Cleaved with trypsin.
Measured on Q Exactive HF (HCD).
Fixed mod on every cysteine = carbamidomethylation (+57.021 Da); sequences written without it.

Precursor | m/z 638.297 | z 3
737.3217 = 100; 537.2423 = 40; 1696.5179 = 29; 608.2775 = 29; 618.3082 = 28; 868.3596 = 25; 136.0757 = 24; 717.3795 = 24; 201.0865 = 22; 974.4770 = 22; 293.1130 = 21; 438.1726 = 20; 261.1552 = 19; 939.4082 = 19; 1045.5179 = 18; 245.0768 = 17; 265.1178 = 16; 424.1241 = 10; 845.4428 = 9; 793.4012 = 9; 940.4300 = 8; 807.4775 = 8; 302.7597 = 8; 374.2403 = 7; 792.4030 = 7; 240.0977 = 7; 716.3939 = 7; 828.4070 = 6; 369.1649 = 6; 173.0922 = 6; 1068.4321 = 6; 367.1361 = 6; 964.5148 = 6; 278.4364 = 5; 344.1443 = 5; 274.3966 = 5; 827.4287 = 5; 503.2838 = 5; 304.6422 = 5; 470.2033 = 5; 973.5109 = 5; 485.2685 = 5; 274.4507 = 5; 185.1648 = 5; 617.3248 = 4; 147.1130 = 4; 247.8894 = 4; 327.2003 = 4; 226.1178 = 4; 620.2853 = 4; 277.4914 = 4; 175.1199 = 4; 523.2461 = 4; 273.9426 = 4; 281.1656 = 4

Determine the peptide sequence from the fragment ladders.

A neutral mass of 1911.869 Da follows from the precursor at m/z 638.297 with charge 3+.

Start at 19.018 (water plus a proton) and follow the y series from the C-terminus:
y1 147.1130: +128.0952 = K
y2 261.1552: +114.0422 = N
y3 374.2403: +113.0851 = L/I
y4 503.2838: +129.0435 = a mass that would fit E
y5 618.3082: +115.0244 = D
y6 717.3795: +99.0713 = V
y7 845.4428: +128.0633 = Q
y8 974.4770: +129.0342 = E
y9 1045.5179: +71.0409 = A
Subtracting the last y ion from MH+: 867.36 = an unread stretch

b series, N-terminal residue first, counted from a proton (1.007):
b? 367.1361: +366.1288 = an unread stretch
b? 438.1726: +71.0365 = A
b? 537.2423: +99.0697 = V
b? 608.2775: +71.0352 = A
b? 737.3217: +129.0442 = E
b? 868.3596: +131.0379 = M
b? 939.4082: +71.0486 = A
b? 1068.4321: +129.0239 = E

Sequence with mass gaps: <gap 366.1288>AVAEMAEQVD<gap 129.0435>LNK. I and L are not distinguished.

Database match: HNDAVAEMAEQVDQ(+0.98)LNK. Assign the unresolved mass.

Gap 366.1288 -> HND (366.129)
Gap 129.0435 -> Q(+0.98) (129.043)
Peptide mass: 1911.863 Da (calculated).

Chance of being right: 0.98
Interpreted peaks: y1+ at 147.1130 | y2+ at 261.1552 | y3+ at 374.2403 | y4+ at 503.2838 | y5+ at 618.3082 | y6+ at 717.3795 | y7+ at 845.4428 | y8+ at 974.4770 | y9+ at 1045.5179 | b3+ at 367.1361 | b4+ at 438.1726 | b5+ at 537.2423 | b6+ at 608.2775 | b6++ at 304.6422 | b7+ at 737.3217 | b7++ at 369.1649 | b8+ at 868.3596 | b9+ at 939.4082 | b9++ at 470.2033 | b10+ at 1068.4321 | y4-H2O+ at 485.2685 | y7-H2O+ at 827.4287 | y7-NH3+ at 828.4070 | internal-AE-CO at 173.0922 | internal-AE at 201.0865 | internal-DQ(+0.98) at 245.0768 | internal-VDQ(+0.98) at 344.1443